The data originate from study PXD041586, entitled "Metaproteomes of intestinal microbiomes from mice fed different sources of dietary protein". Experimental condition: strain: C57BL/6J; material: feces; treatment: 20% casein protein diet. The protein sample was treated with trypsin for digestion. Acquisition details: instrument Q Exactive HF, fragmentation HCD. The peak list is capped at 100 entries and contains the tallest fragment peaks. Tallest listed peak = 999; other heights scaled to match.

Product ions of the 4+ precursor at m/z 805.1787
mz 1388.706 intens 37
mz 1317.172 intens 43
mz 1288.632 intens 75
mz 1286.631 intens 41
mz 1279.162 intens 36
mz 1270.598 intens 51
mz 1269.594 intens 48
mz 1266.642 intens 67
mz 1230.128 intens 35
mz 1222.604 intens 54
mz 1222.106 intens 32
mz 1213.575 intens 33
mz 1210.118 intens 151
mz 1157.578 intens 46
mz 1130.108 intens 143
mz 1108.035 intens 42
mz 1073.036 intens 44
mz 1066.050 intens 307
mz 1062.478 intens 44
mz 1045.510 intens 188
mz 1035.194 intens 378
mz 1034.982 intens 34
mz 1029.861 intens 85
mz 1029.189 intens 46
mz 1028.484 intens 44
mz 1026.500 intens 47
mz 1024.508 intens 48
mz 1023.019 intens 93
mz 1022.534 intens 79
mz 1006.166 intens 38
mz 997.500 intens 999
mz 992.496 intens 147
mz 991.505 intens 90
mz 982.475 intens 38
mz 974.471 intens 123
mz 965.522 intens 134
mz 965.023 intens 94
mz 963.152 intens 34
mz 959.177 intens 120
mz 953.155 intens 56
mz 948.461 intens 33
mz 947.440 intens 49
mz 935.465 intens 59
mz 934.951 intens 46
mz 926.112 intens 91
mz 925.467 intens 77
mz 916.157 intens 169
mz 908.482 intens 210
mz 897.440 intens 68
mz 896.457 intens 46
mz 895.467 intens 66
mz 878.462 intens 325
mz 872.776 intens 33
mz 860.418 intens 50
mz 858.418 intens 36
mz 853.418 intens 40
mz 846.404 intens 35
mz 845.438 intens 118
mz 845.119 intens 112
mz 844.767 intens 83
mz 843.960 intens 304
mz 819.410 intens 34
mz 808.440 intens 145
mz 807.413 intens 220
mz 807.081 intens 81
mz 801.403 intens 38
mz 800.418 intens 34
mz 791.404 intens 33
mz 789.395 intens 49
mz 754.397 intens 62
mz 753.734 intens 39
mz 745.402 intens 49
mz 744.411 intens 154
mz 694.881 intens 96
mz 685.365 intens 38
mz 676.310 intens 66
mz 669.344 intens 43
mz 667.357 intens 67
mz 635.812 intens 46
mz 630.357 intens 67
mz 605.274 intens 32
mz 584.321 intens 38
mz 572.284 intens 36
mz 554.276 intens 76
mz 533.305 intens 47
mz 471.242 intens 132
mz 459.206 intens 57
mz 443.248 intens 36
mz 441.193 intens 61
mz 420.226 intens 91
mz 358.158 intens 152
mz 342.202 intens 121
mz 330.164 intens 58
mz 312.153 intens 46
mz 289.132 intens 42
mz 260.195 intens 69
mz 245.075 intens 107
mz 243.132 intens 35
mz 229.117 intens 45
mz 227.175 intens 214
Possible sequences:
* ILDELTLC[+57.0215]KSDLEAQVESLRQELLC[+57.0215]LK selected as M+1: 90%
Theoretical neutral mass: 3215.6782 Da; Explained intensity: 68%; Bond coverage: 22 of 26; Neutral mass: 3216.686 Da (M+1 peak)
Fragment ions: 260.195 = y2 | 420.226 = y3 | 533.305 = y4 | 630.357 = y10²⁺ | 694.881 = y11²⁺ | 744.411 = y12²⁺ | 808.440 = y13²⁺ | 843.960 = y14²⁺ | 908.482 = y15²⁺ | 965.023 = y16²⁺ | 1022.534 = y17²⁺ | 1066.050 = y18²⁺ | 1130.108 = y19²⁺ | 753.734 = y19³⁺ | 1210.118 = y20²⁺ | 807.081 = y20³⁺ | 1266.642 = y21²⁺ | 844.767 = y21³⁺ | 1317.172 = y22²⁺ | 878.462 = y22³⁺ | 916.157 = y23³⁺ | 959.177 = y24³⁺ | 997.500 = y25³⁺ | 1035.194 = y26³⁺ | 227.175 = b2 | 342.202 = b3 | 471.242 = b4 | 584.321 = b5 | 685.365 = b6 | 1288.632 = b11 | 801.403 = b14²⁺ | 1023.019 = b18²⁺ | 1157.578 = b20²⁺ | 895.467 = b23³⁺ | 443.248 = y7-H2O²⁺ | 667.357 = b6-H2O | 635.812 = b11-H2O²⁺ | 800.418 = prec-H2O⁴⁺ | 229.117 = LD internal | 243.132 = EL internal | 245.075 = DE internal | 289.132 = C[+57.0215]K internal | 312.153 = ESL-H2O internal | 330.164 = ESL internal | 358.158 = LDE internal | 459.206 = DELT internal | 807.413 = y20³⁺+i | 965.522 = y16²⁺+i